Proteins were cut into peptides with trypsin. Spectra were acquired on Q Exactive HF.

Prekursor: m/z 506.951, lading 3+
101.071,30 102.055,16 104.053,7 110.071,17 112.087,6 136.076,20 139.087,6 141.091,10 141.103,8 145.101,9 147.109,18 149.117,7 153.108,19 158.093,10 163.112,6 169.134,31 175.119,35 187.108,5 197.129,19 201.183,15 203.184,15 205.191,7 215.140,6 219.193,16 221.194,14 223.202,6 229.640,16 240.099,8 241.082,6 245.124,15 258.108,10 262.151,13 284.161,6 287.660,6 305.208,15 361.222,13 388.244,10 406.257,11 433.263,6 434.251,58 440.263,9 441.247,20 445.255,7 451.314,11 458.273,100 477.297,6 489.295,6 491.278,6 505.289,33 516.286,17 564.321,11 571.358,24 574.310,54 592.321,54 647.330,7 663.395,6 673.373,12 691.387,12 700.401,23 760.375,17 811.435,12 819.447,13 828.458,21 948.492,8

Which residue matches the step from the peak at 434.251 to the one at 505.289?
For a gap of 71.038, the match is alanine (A), with residue mass 71.037.

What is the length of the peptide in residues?
11 residues in total.

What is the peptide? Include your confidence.
- [iTRAQ8plex]-EASVQEIPVSR (prob. 99%)

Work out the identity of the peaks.
Imm-Q	101.071
Imm-E	102.055
Imm-R-NH3	112.087
y1-NH3	158.093
int PV-CO	169.134
y1	175.119
int SV	187.108
int PV	197.129
y4^2+	229.640
int QE-H2O	240.099
y2-NH3	245.124
int QE	258.108
y2	262.151
int PVS	284.161
y3	361.222
a1	406.257
b1	434.251
y4-H2O	440.263
y4-NH3	441.247
y4	458.273
a2	477.297
b2	505.289
a3	564.321
y5	571.358
b3-H2O	574.310
b3	592.321
a4	663.395
b4-H2O	673.373
b4	691.387
y6	700.401
y7-NH3	811.435
b5	819.447
y7	828.458
b6	948.492

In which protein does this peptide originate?
Plasminogen (PLG, A0A452E7A0), residues 652 to 662.

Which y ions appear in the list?
y1, y2, y3, y4, y5, y6 and y7.

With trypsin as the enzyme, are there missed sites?
No, none.